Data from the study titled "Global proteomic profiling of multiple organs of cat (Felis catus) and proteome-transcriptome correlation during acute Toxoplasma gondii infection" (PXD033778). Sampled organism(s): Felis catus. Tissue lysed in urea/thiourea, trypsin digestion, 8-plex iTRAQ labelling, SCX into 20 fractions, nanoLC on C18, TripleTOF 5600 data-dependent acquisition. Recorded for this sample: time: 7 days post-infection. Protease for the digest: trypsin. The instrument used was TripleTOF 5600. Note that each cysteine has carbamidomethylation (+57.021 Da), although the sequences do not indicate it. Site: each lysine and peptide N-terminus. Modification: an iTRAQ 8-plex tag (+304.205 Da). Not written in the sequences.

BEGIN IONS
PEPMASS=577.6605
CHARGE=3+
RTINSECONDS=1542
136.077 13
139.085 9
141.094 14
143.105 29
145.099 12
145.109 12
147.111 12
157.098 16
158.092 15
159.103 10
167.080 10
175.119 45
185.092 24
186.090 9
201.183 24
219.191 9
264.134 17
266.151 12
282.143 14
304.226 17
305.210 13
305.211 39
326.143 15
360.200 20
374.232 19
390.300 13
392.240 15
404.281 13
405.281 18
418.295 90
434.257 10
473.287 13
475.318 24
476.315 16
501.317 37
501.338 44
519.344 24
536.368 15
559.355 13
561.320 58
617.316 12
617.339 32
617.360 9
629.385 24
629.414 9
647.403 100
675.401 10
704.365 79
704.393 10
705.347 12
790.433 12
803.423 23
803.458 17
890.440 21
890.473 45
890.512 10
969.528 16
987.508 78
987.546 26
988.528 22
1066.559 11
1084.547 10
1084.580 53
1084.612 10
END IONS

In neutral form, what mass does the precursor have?
Subtract 1.00728 from the m/z and multiply the result by 3: 1729.960 Da.

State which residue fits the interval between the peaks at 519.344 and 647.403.
The gap amounts to 128.059; the matching residue is glutamine (Q) at residue mass 128.059.

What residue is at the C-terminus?
R, that is, arginine.

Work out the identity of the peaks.
175.119 y1+ +R | 360.200 y3+ +GQ | 473.287 y4+ +L | 617.339 y6+ +GS | 704.365 y7+ +S | 803.423 y8+ +V | 890.473 y9+ +S | 987.508 y10+ +P | 1084.580 y11+ +P | 418.295 b1+ +L | 519.344 b2+ +T | 647.403 b3+ +Q | 158.092 y1-NH3+ | 969.528 y10-H2O+ | 1066.559 y11-H2O+ | 501.338 b2-H2O+ | 629.385 b3-H2O+ | 390.300 a1+ | 157.098 PS-CO internal | 167.080 PS-H2O internal | 185.092 PS internal | 264.134 PPS-H2O internal | 282.143 PPS internal | 305.211 whole tag

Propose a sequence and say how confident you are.
LTQPPSVSGSLGQR
Probability correct: 99%
Runners-up: n/a